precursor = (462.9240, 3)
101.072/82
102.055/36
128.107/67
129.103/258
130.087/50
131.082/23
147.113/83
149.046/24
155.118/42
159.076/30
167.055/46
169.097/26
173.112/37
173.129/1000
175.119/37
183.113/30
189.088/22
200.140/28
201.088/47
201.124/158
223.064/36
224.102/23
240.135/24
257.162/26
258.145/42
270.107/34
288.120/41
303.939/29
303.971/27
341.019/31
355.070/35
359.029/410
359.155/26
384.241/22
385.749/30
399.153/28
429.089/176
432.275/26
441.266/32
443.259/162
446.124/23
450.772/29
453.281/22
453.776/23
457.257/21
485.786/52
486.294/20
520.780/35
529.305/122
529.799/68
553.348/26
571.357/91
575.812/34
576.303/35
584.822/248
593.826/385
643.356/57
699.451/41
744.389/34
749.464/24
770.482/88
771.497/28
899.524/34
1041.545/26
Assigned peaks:
173.129  a2
593.826  y11^2+
129.103  y1-H2O
584.822  y11-H2O^2+
443.259  y4
201.124  b2
529.305  y10^2+
571.357  y5
770.482  y7
147.113  y1
101.072  imm. Q
643.356  y12^2+
485.786  y9^2+
130.087  y1-NH3
201.088  int AE
258.145  y2-NH3
699.451  y6
288.120  int ESA
102.055  imm. E
899.524  y8
270.107  int ESA-H2O
441.266  y8-H2O^2+
385.749  y7^2+
159.076  int SA
183.113  b2-H2O
200.140  int AK
257.162  y2-H2O
1041.545  b10
359.155  int SAEA
169.097  int PA
131.082  int SA-CO
457.257  prec-NH3^3+
Proposed sequence: TVESAEAKKPAQK
Reliability: near certain, 99%
Mods: none; Bond coverage: 11 of 12; Species: Mus musculus

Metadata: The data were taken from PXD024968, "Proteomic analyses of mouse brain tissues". The sample was obtained from Mus musculus. enzyme=trypsin. Acquisition details: instrument Q Exactive HF, fragmentation HCD.